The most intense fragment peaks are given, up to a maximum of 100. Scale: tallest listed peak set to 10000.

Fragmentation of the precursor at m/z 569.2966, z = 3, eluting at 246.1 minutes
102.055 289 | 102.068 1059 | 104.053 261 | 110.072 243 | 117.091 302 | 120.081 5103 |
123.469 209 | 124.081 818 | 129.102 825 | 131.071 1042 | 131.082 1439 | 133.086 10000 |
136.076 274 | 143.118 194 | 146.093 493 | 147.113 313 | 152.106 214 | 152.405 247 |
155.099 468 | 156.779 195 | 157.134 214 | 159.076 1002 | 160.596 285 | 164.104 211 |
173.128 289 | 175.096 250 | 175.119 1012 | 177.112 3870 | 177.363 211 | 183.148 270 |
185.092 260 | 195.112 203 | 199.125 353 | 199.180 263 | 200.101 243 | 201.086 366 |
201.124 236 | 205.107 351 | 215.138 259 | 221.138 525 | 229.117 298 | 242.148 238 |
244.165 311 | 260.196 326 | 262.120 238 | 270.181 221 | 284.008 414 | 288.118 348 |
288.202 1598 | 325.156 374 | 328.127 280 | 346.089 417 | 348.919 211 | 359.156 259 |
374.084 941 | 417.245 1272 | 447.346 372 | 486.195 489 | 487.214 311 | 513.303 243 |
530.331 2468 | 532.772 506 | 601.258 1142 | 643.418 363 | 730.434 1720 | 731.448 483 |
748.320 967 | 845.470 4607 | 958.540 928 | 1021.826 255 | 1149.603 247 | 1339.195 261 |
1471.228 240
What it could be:
1) SAEAQNFIDSLIELR - 99%
Error: -0.2 ppm | Bonds covered: 12 of 14 | From protein: Dynein regulatory complex protein 10 (IQCD, Q96DY2) | Residues: 177-191 | Precursor neutral mass: 1704.868 Da
Assignments:
mz,ion
120.08,immonium F
845.47,y7
530.33,y4
288.20,y2
131.08,a2
417.25,y3
601.26,b6
175.12,y1
159.08,b2
748.32,b7
201.09,internal AE
643.42,y5
288.12,b3
487.21,b5
229.12,internal ID
102.06,immonium E
173.13,internal SL-28
359.16,b4
513.30,y4-17
200.10,internal AQ
262.12,internal NF
201.12,internal SL

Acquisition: The sample was sourced from Homo sapiens. Conditions of this sample: material: ejaculated spermatozoa. The peptides result from digestion with trypsin. Peptides were fragmented with HCD.